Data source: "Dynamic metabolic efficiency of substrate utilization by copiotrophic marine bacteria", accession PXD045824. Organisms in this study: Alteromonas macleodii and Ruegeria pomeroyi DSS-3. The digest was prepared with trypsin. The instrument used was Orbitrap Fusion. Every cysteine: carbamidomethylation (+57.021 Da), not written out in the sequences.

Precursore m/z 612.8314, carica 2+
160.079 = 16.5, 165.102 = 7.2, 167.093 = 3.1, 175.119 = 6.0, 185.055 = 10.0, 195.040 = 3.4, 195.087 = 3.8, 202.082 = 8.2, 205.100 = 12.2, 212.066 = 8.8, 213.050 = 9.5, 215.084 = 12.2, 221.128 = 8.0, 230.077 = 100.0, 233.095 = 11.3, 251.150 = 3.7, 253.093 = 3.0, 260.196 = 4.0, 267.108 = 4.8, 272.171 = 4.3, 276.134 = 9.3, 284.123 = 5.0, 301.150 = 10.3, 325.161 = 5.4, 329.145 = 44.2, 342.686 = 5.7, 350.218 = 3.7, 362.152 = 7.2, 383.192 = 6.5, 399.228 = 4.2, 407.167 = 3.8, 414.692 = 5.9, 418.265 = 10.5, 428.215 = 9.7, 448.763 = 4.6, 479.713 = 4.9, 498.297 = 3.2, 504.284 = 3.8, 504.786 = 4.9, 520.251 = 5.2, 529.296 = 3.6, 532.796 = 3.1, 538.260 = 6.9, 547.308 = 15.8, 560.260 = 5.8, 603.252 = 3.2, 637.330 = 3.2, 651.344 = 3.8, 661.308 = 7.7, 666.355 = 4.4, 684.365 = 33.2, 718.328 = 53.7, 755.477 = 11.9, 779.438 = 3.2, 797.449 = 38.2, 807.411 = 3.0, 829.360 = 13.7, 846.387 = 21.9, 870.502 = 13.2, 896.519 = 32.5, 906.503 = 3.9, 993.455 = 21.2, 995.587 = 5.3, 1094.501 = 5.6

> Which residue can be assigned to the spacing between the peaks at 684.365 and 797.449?
The separation is 113.084, consistent with leucine or isoleucine (L/I) at residue mass 113.084.

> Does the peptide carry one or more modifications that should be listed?
No, none.

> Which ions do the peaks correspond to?
* 202.082 = a2
* 212.066 = b2-H2O
* 213.050 = b2-NH3
* 230.077 = b2
* 251.150 = int IH
* 260.196 = y2
* 267.108 = int HE
* 301.150 = a3
* 329.145 = b3
* 342.686 = y6^2+
* 350.218 = int VIH
* 399.228 = y7^2+
* 418.265 = y4
* 428.215 = b4
* 448.763 = y8^2+
* 498.297 = y9^2+
* 529.296 = y5-H2O
* 547.308 = y5
* 666.355 = y6-H2O
* 684.365 = y6
* 779.438 = y7-H2O
* 797.449 = y7
* 896.519 = y8
* 995.587 = y9

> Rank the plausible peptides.
DNVVIHEGTLK - high
Probably mixed in: MTFQGTCQRP, 2+, precursor 613.27. Ions: b2 233.095, y2 272.171, y4 560.260, y5 661.308, y6 718.328, y7 846.387, y8 993.455, y9 1094.501